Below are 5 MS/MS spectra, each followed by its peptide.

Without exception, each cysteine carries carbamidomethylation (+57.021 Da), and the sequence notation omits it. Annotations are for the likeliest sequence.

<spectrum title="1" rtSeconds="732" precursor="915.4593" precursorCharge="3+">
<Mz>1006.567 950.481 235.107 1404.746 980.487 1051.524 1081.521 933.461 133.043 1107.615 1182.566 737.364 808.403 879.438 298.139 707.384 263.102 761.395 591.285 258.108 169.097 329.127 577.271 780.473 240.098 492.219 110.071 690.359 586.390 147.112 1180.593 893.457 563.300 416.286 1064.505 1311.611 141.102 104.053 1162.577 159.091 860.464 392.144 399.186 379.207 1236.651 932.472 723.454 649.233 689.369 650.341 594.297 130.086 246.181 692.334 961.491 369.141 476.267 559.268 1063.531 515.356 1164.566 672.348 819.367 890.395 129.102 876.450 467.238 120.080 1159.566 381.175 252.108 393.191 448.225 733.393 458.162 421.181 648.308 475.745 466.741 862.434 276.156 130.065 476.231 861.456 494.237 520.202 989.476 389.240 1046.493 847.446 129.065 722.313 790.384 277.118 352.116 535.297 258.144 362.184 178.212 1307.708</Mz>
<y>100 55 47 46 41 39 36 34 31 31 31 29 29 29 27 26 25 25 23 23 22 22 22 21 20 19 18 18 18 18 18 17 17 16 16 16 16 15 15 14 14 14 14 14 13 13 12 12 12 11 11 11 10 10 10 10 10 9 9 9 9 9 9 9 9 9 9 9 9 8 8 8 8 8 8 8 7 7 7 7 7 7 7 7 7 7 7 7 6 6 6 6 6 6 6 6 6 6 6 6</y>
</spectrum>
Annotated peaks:
* 147.112 = y1 +K
* 246.181 = y2 +V
* 416.286 = y4 +GL
* 515.356 = y5 +V
* 586.390 = y6 +A
* 723.454 = y7 +H
* 780.473 = y8 +G
* 1006.567 = y10 +PE
* 1107.615 = y11 +T
* 1236.651 = y12 +E
* 1307.708 = y13 +A
* 1404.746 = y14 +P
* 379.207 = b3 +QLH
* 594.297 = b5 +NT
* 707.384 = b6 +L
* 893.457 = b7 +W
* 950.481 = b8 +G
* 475.745 = b8++
* 1081.521 = b9 +M
* 1180.593 = b10 +V
* 129.102 = y1-H2O
* 130.086 = y1-NH3
* 362.184 = b3-NH3
* 476.231 = b4-NH3
* 577.271 = b5-NH3
* 689.369 = b6-H2O
* 690.359 = b6-NH3
* 932.472 = b8-H2O
* 933.461 = b8-NH3
* 466.741 = b8-H2O++
* 467.238 = b8-NH3++
* 1064.505 = b9-NH3
* 1162.577 = b10-H2O
* 141.102 = internal PA-CO
* 169.097 = internal PA
* 252.108 = internal HN
* 298.139 = internal PAE
* 329.127 = internal CPA
* 399.186 = internal PAET
* 421.181 = internal PEGH
* 492.219 = internal PEGHA
* 591.285 = internal PEGHAV
* 104.053 = imm(M)
* 110.071 = imm(H)
* 133.043 = imm(C(cam))
* 159.091 = imm(W)
Putative IDs: {"QLHNTLWGMVCPAETPEGHAVGLVK": "99%"}
Monoisotopic mass: 2743.3574 Da
Share of listed intensity explained: 56%
Bond coverage: 19 of 24
Order not fixed by the main ion series: Q1-H3, N4-T5, P16-E17, G22-L23

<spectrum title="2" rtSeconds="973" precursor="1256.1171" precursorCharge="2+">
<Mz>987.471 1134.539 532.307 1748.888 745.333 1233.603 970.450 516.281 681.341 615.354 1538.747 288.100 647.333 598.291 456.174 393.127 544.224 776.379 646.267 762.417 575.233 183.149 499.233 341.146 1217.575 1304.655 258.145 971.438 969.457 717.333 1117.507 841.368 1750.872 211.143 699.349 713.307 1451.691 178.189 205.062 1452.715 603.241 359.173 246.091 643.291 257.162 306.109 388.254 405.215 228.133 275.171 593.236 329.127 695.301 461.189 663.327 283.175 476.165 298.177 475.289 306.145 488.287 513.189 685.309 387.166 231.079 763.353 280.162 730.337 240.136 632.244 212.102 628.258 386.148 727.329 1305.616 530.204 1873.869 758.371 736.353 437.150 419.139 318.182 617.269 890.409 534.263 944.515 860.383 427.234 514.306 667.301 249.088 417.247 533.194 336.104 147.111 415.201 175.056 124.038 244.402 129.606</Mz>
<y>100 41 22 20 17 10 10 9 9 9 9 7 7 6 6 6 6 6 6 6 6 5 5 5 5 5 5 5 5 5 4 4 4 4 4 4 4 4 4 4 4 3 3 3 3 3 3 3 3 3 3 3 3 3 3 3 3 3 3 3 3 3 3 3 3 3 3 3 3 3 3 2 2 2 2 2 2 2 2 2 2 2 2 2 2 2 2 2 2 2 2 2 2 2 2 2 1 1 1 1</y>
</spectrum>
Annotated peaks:
* 147.111 = y1 +K
* 275.171 = y2 +Q
* 388.254 = y3 +L
* 475.289 = y4 +S
* 532.307 = y5 +G
* 647.333 = y6 +D
* 776.379 = y7 +E
* 890.409 = y8 +N
* 987.471 = y9 +P
* 1134.539 = y10 +F
* 1233.603 = y11 +V
* 1304.655 = y12 +A
* 1451.691 = y13 +F
* 1538.747 = y14 +S
* 1748.888 = y16 +PI
* 228.133 = b3 +GIG
* 359.173 = b4 +M
* 763.353 = b8
* 257.162 = y2-H2O
* 258.145 = y2-NH3
* 514.306 = y5-H2O
* 758.371 = y7-H2O
* 969.457 = y9-H2O
* 970.450 = y9-NH3
* 1117.507 = y10-NH3
* 499.233 = b6-CH4SO
* 646.267 = b7-H2O
* 699.349 = b8-CH4SO
* 745.333 = b8-H2O
* 183.149 = internal PI-CO
* 205.062 = internal GM(+15.99)
* 211.143 = internal PI
* 212.102 = internal PN
* 231.079 = internal M(+15.99)T-H2O
* 246.091 = internal GMG
* 249.088 = internal M(+15.99)T
* 280.162 = internal TVP-H2O
* 288.100 = internal GM(+15.99)T-H2O
* 298.177 = internal TVP
* 306.109 = internal GM(+15.99)T
* 306.145 = internal SFA
* 318.182 = internal FAV
* 336.104 = internal MGM(+15.99)
* 341.146 = internal PNE
* 393.127 = internal GMGM(+15.99)
* 437.150 = internal MGM(+15.99)T
* 456.174 = internal PNED
* 513.189 = internal PNEDG
* 516.281 = internal PISFA
Putative IDs: {"GIGMGM(+15.99)TVPISFAVFPNEDGSLQK": "95%"}
Monoisotopic mass: 2510.2185 Da
Share of listed intensity explained: 70%
Bond coverage: 17 of 23
Order not fixed by the main ion series: G1-G3, G5-V8, P9-I10

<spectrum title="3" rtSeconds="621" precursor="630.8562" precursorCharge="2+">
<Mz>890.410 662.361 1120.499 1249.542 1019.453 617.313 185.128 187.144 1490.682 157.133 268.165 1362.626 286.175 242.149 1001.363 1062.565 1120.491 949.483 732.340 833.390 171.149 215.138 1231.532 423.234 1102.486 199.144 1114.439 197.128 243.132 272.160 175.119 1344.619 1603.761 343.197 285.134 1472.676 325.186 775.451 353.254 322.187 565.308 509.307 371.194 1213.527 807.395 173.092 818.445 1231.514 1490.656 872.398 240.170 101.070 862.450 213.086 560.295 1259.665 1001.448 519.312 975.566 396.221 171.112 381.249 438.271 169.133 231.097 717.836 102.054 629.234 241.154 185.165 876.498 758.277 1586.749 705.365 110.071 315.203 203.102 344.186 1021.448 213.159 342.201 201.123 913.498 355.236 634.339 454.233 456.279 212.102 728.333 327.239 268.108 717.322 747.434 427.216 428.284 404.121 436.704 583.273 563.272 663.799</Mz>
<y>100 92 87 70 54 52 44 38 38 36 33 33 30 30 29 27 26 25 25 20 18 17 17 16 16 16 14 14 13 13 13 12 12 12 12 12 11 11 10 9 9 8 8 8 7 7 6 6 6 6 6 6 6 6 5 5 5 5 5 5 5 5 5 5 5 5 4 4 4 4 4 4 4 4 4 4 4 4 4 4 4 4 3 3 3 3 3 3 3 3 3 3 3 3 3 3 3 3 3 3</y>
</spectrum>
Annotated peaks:
* 519.312 = y5
* 634.339 = y6 +D
* 862.450 = y8 +DI
* 949.483 = y9 +S
* 1062.565 = y10 +I
* 199.144 = b2 +VV
* 617.313 = y6-NH3
* 381.249 = b4-H2O
* 171.149 = a2
Putative IDs: {"VVISDIDGTITK": "90%"}
Monoisotopic mass: 1259.6973 Da
Share of listed intensity explained: 11%
Bond coverage: 5 of 11
Order not fixed by the main ion series: D5-I6, G8-K12

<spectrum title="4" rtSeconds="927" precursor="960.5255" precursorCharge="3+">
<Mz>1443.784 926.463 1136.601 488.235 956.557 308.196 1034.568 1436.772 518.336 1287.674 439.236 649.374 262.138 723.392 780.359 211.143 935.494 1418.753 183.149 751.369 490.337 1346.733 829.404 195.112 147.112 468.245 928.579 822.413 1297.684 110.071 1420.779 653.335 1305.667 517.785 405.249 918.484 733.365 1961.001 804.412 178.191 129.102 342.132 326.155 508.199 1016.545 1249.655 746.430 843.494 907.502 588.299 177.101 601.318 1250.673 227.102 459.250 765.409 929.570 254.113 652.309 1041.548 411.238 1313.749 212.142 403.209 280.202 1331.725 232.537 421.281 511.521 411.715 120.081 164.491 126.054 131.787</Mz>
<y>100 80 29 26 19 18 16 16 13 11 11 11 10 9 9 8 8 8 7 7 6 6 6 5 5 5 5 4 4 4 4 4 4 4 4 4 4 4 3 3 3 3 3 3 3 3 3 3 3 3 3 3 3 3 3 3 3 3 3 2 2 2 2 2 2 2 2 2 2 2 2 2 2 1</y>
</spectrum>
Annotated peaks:
* 147.112 = y1 +K
* 262.138 = y2 +D
* 488.235 = y4 +PE
* 601.318 = y5 +L
* 829.404 = y7 +PM
* 926.463 = y8 +P
* 1136.601 = y10 +PL
* 1346.733 = y12 +PL
* 1443.784 = y13 +P
* 652.309 = b5
* 751.369 = b6 +V
* 822.413 = b7 +A
* 411.715 = b7++
* 935.494 = b8 +L
* 468.245 = b8++
* 1034.568 = b9 +V
* 517.785 = b9++
* 1436.772 = b13
* 129.102 = y1-H2O
* 733.365 = b6-H2O
* 804.412 = b7-H2O
* 918.484 = b8-NH3
* 459.250 = b8-H2O++
* 1016.545 = b9-H2O
* 1305.667 = b12-H2O
* 653.335 = b12-H2O++
* 1418.753 = b13-H2O
* 907.502 = a8
* 183.149 = internal LP-CO
* 195.112 = internal PP
* 211.143 = internal LP
* 227.102 = internal PE
* 308.196 = internal LPP
* 326.155 = internal PPM
* 342.132 = internal PED
* 405.249 = internal PPLP
* 421.281 = internal LPPL
* 439.236 = internal LPPM
* 518.336 = internal PPLPL
* 649.374 = internal PLPPML
* 110.071 = imm(H)
Putative IDs: {"EKEQHVALVTSTLPPLPLPPMLPEDK": "99%"}
Monoisotopic mass: 2878.5514 Da
Share of listed intensity explained: 78%
Bond coverage: 14 of 25
Order not fixed by the main ion series: E1-H5, T10-L13, P15-L16, P17-L18, P20-M21, P23-E24

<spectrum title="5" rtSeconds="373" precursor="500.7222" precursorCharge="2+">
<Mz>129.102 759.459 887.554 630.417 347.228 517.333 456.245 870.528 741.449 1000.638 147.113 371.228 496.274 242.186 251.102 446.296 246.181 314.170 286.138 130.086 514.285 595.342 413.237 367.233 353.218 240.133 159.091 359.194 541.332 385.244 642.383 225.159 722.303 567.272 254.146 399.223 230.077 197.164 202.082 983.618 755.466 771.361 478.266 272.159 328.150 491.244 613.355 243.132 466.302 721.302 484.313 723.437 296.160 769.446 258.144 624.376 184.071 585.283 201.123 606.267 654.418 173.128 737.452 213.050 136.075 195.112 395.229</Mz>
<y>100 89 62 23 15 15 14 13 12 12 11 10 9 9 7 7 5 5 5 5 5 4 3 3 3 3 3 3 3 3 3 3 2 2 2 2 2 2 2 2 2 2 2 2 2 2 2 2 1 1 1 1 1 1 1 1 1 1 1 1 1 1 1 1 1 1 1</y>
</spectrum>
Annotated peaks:
* 147.113 = y1 +K
* 359.194 = y3 +PD
* 456.245 = y4 +P
* 585.283 = y5 +E
* 771.361 = y6 +W
* 230.077 = b2 +ND
* 129.102 = y1-H2O
* 130.086 = y1-NH3
* 567.272 = y5-H2O
* 213.050 = b2-NH3
* 721.302 = b6-H2O
* 202.082 = a2
* 159.091 = imm(W)
Putative IDs: {"NDWEPPDK": "90%"}
Monoisotopic mass: 999.4298 Da
Share of listed intensity explained: 28%
Bond coverage: 5 of 7
Order not fixed by the main ion series: N1-D2, P6-D7

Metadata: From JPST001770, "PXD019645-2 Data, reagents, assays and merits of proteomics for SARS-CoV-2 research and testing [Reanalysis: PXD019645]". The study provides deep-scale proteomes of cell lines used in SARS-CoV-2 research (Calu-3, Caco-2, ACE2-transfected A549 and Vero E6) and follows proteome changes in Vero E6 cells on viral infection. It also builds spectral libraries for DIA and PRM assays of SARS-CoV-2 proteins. Proteins were digested with trypsin. The peptides were measured on Orbitrap Fusion Lumos.